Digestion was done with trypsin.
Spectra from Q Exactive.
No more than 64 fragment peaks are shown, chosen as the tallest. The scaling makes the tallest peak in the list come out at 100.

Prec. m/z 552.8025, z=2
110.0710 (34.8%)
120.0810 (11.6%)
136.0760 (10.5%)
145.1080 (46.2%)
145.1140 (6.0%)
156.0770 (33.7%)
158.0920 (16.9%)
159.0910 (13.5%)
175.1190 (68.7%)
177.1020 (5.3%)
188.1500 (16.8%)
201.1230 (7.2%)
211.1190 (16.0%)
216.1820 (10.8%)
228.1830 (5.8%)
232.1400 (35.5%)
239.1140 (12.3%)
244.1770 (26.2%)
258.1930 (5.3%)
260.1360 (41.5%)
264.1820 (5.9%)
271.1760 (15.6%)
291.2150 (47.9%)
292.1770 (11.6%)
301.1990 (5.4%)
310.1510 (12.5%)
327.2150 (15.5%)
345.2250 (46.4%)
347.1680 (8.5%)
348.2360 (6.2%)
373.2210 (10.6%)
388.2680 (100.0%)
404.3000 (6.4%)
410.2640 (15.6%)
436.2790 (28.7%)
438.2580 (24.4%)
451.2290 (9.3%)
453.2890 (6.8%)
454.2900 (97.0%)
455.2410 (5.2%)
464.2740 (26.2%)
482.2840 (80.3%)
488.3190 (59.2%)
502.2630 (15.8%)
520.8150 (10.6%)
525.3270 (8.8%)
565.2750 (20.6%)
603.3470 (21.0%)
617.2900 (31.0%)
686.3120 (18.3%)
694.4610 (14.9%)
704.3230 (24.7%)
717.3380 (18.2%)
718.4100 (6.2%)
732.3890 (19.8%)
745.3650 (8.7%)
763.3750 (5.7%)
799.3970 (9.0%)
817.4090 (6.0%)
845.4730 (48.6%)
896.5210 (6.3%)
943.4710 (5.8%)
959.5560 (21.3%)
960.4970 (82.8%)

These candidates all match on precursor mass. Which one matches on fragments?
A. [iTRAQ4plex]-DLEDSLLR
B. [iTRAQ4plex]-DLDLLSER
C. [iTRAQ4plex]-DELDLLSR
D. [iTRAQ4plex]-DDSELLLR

A; [iTRAQ4plex]-DLEDSLLR. b and y ion matches: 11 for A, 5 for B, 7 for C and 5 for D.

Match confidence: almost certain
Annotation:
145.11 whole tag
158.09 y1-NH3
175.12 y1
232.14 a1
260.14 b1
271.18 y2-NH3
345.23 a2
373.22 b2
488.32 y4
502.26 b3
603.35 y5
617.29 b4
686.31 b5-H2O
704.32 b5
732.39 y6
799.40 b6-H2O
817.41 b6
845.47 y7